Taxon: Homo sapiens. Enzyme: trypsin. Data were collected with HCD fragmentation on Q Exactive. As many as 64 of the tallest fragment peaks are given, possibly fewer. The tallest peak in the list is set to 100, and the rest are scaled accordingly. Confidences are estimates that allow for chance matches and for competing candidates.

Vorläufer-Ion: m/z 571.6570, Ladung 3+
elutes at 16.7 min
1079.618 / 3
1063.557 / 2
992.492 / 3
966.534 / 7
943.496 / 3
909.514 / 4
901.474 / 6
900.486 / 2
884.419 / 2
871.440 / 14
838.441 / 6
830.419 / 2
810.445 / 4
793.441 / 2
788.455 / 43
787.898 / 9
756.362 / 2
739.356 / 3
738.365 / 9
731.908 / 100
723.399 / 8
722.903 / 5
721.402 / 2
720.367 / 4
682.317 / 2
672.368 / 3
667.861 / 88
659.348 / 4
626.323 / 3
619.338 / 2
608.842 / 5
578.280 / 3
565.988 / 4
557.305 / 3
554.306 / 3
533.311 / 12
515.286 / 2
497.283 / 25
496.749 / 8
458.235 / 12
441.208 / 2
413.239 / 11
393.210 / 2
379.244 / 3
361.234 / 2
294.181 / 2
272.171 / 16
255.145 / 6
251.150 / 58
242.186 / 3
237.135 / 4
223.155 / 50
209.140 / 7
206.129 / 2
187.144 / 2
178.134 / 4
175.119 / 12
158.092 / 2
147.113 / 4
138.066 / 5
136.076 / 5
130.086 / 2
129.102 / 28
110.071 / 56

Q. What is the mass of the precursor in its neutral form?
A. Neutral mass: 1711.949 Da; formula: (m/z − 1.00728) × 3.

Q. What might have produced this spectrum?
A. HLKPGDRVAIEPGAPR (prob. 99%)

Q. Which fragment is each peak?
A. 110.071 imm H, 158.092 y1-NH3, 175.119 y1, 223.155 a2, 242.186 internal LK, 251.150 b2, 255.145 y2-NH3, 272.171 y2, 361.234 b3-H2O, 379.244 b3, 413.239 internal VAIE, 497.283 y5, 608.842 b11²⁺, 619.338 y12²⁺, 626.323 y6, 659.348 y13-NH3²⁺, 667.861 y13²⁺, 721.402 b14²⁺, 722.903 y14-H2O²⁺, 723.399 y14-NH3²⁺, 731.908 y14²⁺, 788.455 y15²⁺, 810.445 y8, 909.514 y9
Probable co-eluting peptide: HVLRENQDYVPGER (3+, m/z 571.29): 237.135 b2, 458.235 y4, 557.305 y5, 720.367 y6, 992.492 b8